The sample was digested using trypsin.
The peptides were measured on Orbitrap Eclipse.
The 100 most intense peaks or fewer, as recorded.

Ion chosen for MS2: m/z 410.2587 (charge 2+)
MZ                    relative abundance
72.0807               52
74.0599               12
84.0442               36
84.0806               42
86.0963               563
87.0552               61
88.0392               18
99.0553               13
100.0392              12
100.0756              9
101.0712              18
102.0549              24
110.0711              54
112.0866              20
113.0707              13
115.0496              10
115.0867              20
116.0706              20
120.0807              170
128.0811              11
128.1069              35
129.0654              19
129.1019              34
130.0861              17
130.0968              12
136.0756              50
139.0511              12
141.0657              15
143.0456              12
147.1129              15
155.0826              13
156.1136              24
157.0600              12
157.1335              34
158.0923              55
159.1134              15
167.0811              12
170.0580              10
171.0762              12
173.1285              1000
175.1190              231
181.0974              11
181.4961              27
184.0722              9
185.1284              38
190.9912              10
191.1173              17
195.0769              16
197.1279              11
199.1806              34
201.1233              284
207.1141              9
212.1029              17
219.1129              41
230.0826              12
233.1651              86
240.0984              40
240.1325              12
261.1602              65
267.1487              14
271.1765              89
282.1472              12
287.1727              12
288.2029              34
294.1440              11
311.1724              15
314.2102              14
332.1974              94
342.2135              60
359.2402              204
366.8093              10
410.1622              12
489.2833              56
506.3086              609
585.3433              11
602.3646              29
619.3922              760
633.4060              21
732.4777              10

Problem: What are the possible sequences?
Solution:
1. SLLFALR (0.99)

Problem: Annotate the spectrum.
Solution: 86.0963 immonium L/I, 112.0866 immonium R-NH3, 120.0807 immonium F, 157.1335 AL-CO internal, 158.0923 y1-NH3, 173.1285 a2, 175.1190 y1, 185.1284 AL internal, 191.1173 FA-CO internal, 201.1233 b2, 219.1129 FA internal, 233.1651 LF-CO internal, 261.1602 LF internal, 271.1765 y2-NH3, 288.2029 y2, 314.2102 b3, 332.1974 LFA internal, 342.2135 y3-NH3, 359.2402 y3, 489.2833 y4-NH3, 506.3086 y4, 602.3646 y5-NH3, 619.3922 y5, 732.4777 y6

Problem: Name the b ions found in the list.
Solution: b2 and b3.